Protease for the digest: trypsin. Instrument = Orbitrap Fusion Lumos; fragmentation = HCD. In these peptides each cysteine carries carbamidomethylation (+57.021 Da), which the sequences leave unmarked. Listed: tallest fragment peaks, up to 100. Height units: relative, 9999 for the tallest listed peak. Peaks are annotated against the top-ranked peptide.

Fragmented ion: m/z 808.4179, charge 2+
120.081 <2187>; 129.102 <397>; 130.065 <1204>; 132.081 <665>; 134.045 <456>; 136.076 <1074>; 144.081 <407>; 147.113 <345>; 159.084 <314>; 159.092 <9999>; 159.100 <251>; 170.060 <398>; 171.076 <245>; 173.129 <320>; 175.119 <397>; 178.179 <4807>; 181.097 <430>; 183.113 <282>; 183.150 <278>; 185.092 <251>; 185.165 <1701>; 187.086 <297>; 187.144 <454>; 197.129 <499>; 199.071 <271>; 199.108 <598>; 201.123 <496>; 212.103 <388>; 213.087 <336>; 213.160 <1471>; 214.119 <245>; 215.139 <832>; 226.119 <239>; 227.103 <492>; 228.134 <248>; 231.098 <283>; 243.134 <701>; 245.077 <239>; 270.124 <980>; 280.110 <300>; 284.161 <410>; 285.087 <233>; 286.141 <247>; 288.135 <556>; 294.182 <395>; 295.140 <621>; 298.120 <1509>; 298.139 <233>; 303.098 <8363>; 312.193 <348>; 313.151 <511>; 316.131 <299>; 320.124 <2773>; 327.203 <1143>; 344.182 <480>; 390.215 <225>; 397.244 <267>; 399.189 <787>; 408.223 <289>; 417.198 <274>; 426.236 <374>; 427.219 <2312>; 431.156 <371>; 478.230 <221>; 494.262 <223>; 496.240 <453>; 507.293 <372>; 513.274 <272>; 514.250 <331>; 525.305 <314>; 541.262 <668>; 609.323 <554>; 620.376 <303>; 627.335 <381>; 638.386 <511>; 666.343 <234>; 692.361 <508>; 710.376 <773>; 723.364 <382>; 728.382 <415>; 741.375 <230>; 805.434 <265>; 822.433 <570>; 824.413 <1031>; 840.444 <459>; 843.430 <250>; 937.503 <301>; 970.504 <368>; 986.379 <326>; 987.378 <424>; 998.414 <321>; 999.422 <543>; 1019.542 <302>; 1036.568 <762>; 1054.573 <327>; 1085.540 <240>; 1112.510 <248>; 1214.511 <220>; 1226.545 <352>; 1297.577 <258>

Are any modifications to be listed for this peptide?
No, none.

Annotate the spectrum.
y1 at 134.045; imm(W) at 159.092; a2 at 185.165; b2 at 213.160; int. PTL-H2O at 294.182; int. NPT-H2O at 295.140; int. PTL at 312.193; int. NPT at 313.151; y2 at 320.124; b3 at 327.203; int. TLE at 344.182; int. TLDS at 417.198; int. NPTL at 426.236; int. PTLD at 427.219; y3-H2O at 431.156; b5-H2O at 507.293; int. PTLDS at 514.250; b5 at 525.305; b6-H2O at 620.376; int. PTLDSL at 627.335; b6 at 638.386; b8-H2O at 822.433; b8 at 840.444; b10-H2O at 1036.568; b10 at 1054.573

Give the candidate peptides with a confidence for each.
IVNPTLDSLTLEWD
Probability correct: 99%
Other possibilities: none close

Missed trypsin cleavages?
The peptide contains none.

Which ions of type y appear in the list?
y1 and y2.

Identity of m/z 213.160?
The peak at m/z 213.160 is b2: the first 2 residues (IV), charge 1+.